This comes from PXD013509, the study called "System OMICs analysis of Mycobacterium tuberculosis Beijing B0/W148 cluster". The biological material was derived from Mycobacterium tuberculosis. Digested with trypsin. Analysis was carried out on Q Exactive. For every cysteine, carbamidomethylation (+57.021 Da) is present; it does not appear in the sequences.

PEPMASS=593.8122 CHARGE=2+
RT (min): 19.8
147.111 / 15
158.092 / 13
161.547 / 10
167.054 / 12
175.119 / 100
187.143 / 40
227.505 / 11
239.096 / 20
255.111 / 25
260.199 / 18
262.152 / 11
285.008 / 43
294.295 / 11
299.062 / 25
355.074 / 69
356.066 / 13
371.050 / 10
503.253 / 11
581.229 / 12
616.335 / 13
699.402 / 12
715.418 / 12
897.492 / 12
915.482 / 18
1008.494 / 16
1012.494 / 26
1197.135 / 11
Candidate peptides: {"DRAEVIAAADR": "confident, 99%"}
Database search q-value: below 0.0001
Precursor neutral mass: 1185.610 Da
Fragment annotation: 175.119 y1; 1012.494 b10; 255.111 b2-NH3; 915.482 y9; 158.092 y1-NH3; 616.335 y6; 503.253 y5